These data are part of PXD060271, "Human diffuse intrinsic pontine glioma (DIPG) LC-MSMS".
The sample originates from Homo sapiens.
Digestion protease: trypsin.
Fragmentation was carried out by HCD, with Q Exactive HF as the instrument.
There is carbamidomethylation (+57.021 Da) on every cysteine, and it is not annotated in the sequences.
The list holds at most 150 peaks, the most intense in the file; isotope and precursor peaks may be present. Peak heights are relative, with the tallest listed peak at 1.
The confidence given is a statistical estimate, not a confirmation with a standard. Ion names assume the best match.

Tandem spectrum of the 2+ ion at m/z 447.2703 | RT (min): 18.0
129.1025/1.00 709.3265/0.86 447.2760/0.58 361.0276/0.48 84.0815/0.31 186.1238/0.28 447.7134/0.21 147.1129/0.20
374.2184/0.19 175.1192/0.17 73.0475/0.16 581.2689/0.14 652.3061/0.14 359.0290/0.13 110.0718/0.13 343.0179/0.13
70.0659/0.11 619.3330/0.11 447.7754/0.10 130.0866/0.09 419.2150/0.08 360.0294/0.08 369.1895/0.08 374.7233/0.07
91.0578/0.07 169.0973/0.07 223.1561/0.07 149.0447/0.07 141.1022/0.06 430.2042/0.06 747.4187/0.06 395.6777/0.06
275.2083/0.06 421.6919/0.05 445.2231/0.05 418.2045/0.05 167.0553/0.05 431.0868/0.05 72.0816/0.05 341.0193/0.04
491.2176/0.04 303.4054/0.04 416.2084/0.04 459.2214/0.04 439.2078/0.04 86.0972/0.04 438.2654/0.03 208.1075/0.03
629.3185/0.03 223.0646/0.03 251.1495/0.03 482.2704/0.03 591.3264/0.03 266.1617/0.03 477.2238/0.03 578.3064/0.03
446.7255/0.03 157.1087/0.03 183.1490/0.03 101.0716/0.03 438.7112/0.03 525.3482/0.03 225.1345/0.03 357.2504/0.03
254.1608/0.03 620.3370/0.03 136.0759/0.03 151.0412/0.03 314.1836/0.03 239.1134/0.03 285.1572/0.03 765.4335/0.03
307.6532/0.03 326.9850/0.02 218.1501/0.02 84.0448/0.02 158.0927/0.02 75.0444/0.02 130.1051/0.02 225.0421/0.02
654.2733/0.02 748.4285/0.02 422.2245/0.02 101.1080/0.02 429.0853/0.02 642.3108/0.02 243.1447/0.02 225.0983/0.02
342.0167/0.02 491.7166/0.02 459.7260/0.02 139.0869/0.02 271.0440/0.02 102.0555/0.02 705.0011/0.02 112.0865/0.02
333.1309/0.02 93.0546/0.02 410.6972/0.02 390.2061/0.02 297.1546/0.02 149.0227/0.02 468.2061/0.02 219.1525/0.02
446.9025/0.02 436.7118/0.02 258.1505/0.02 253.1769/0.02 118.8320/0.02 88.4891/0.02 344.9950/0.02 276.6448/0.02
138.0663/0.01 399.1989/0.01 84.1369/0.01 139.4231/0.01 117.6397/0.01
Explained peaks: 147.1129 = y1, 275.2083 = y2, 525.3482 = y4, 254.1608 = b2, 369.1895 = b3, 482.2704 = b4, 619.3330 = b5, 747.4187 = b6, 374.2184 = b6(2+), 129.1025 = y1-H2O, 130.0866 = y1-NH3, 438.2654 = parent-H2O(2+), 70.0659 = imm(P), 84.0815 = imm(K-NH3), 86.0972 = imm(L/I), 101.1080 = imm(K), 110.0718 = imm(H), 112.0865 = imm(R-NH3), 130.1051 = y1-H2O+i, 374.7233 = b6(2+)+i, 620.3370 = b5+i, 748.4285 = b6+i
Top candidate: RPDLHKK
Confidence: highly likely
Mods: none
Molecular formula: C39H68N14O10
Precursor error: +2.0 ppm
Backbone bonds with an ion: 5 of 6
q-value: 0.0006
Source protein: ATP-dependent DNA helicase DDX31 (DDX31, Q9H8H2)
Location: 770-776
Protein's organism: Homo sapiens
Residues whose order the peaks leave open: R1-P2